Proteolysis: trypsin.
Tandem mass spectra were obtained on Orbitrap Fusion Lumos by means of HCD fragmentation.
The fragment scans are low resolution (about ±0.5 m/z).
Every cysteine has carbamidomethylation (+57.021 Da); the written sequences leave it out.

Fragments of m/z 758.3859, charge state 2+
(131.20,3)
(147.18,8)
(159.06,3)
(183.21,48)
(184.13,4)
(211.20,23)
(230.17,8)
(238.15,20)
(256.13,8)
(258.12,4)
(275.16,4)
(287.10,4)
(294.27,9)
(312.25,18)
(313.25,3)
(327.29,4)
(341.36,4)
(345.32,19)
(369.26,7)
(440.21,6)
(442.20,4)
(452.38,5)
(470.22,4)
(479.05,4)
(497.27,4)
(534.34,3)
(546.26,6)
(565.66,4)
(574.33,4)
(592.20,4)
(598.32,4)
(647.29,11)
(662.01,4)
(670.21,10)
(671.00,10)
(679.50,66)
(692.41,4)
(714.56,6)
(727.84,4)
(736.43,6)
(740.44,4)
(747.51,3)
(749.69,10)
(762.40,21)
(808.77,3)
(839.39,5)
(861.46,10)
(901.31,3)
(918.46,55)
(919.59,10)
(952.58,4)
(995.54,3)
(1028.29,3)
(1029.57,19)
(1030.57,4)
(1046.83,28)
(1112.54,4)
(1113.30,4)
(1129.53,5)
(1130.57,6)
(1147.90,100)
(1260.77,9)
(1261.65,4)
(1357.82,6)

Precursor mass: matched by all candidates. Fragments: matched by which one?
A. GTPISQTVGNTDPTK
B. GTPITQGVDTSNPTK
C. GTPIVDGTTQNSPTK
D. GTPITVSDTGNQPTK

GTPITQGVDTSNPTK (B). Ion matches (b and y): 10 for A, 18 for B, 11 for C and 12 for D.

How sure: 0.99
Peak identities:
mz,ion
147.18,y1
345.32,y3
546.26,y5
647.29,y6
762.40,y7
861.46,y8
918.46,y9
1046.83,y10
1147.90,y11
574.33,y11²⁺
1260.77,y12
1357.82,y13
679.50,y13²⁺
159.06,b2
256.13,b3
369.26,b4
470.22,b5
598.32,b6
230.17,y2-H2O
327.29,y3-H2O
1129.53,y11-H2O
1130.57,y11-NH3
238.15,b3-H2O
452.38,b5-H2O
736.43,b8-H2O
952.58,b10-H2O
131.20,a2
341.36,a4
1029.57,y10-NH3 or a11
749.69,prec-H2O²⁺
919.59,y9 iso1
1261.65,y12 iso1